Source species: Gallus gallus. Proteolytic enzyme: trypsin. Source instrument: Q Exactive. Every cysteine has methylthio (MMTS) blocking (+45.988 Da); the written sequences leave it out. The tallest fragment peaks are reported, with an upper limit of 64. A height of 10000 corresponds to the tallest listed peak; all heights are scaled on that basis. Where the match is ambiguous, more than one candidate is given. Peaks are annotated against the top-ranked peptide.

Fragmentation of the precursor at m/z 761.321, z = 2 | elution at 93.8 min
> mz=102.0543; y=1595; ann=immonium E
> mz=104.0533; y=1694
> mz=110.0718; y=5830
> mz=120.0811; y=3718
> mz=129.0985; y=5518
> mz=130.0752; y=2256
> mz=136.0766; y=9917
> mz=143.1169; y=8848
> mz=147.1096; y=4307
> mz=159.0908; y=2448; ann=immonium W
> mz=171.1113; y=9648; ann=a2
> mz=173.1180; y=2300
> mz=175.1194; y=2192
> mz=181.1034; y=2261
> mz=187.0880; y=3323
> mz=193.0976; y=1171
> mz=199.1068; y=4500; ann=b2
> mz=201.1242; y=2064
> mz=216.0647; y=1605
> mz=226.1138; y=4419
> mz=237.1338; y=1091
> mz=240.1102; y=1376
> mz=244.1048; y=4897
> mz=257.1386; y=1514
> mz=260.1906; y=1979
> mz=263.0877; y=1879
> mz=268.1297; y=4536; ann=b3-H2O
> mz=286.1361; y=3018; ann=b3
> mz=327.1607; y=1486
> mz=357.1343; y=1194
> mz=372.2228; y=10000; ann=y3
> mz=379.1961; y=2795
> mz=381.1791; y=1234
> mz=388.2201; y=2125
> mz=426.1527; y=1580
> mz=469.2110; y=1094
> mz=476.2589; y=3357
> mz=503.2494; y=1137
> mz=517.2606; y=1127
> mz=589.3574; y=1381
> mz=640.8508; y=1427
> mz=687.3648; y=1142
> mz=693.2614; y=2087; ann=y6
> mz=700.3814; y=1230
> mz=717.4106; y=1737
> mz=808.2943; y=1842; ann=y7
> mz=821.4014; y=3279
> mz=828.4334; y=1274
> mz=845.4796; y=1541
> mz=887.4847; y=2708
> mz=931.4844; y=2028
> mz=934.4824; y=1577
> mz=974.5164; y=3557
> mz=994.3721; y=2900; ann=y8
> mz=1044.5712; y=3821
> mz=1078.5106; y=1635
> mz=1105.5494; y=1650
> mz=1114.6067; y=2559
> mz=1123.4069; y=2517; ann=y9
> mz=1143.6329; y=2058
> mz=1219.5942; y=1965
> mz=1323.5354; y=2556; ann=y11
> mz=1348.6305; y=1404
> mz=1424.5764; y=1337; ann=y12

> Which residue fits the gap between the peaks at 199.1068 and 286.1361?
Here the gap is 87.0293, a match for serine (S) with its residue mass of 87.0320.

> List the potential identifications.
PTSIEWDGCDPQK
Certainty: confident
Runners-up: nothing close

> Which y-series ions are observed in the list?
y3, y6, y7, y8, y9, y11 and y12.

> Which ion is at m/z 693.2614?
The annotation at m/z 693.2614 is y6, which stands for the last 6 residues (GCDPQK), charge 1+.

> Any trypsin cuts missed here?
None were missed.